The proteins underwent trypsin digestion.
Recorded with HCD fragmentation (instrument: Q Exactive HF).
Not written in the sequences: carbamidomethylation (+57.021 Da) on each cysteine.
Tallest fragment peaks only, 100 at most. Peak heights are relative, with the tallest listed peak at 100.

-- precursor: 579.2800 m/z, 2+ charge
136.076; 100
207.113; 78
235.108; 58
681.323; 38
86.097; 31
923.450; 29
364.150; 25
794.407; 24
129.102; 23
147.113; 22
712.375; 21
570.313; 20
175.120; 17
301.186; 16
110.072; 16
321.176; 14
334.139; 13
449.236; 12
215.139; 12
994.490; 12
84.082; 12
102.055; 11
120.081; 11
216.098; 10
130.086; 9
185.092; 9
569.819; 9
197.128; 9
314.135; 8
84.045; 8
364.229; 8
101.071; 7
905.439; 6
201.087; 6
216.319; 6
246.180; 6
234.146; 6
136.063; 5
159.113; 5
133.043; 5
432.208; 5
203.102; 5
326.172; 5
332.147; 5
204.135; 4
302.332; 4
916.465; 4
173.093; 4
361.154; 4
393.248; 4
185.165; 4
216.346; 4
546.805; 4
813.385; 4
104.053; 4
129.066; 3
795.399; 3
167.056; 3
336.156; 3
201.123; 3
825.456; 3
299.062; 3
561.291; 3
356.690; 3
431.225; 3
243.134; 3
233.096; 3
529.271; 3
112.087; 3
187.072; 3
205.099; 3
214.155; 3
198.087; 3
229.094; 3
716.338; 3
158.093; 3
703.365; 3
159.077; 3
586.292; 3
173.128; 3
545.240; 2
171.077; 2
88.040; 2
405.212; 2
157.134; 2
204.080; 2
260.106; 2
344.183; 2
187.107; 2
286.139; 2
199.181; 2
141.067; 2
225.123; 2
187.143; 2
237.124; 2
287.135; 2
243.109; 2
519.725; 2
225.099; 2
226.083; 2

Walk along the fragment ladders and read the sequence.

Taking the precursor at m/z 579.2800 with its charge of 2+, we get a neutral mass of 1156.545 Da.

y series from the C-terminal end, starting value H2O + H+ (19.018):
y1 147.113: +128.095 = K
y2 234.146: +87.033 = S
y3 321.176: +87.030 = S
y4 449.236: +128.060 = Q
y6 681.323: +232.087 = tentatively M + T, order unknown
y7 794.407: +113.084 = L/I
y8 923.450: +129.043 = E
y9 994.490: +71.040 = A
The gap from the last y ion to the whole peptide (MH+) is 163.06, which corresponds to Y

b fragments, read from the N-terminus, starting with one proton (1.007):
b2 235.108: +234.101 = tentatively A + Y, or F + S, or H + P, order unknown
b3 364.150: +129.042 = E

Putting the steps together: YAEL<gap 232.087>QSSK. This is not a full sequence. I and L are not distinguished.

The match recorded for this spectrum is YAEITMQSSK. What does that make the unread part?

TM accounts for the 232.087 gap (calc. 232.088).
The peptide's calculated mass is 1156.543 Da.

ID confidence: very strong, 99%
Fragment ions:
immonium E-H2O	84.045
immonium K-NH3	84.082
immonium L/I	86.097
immonium Q	101.071
immonium E	102.055
immonium M	104.053
y1-H2O+	129.102
y1-NH3+	130.086
immonium Y	136.076
y1+	147.113
internal AE-CO	173.093
internal IT-CO	187.143
internal IT-H2O	197.128
internal QS-H2O	198.087
internal AE	201.087
internal TM-CO	205.099
a2+	207.113
internal IT	215.139
internal QS	216.098
internal EI-H2O	225.123
internal TM	233.096
y2+	234.146
b2+	235.108
internal EI	243.134
internal MQ	260.106
y3+	321.176
internal EIT-H2O	326.172
a3+	336.156
internal EIT	344.183
internal TMQ	361.154
b3+	364.150
y4-H2O+	431.225
y4-NH3+	432.208
y4+	449.236
y6+	681.323
y7+	794.407
y8-H2O+	905.439
y8+	923.450
y9+	994.490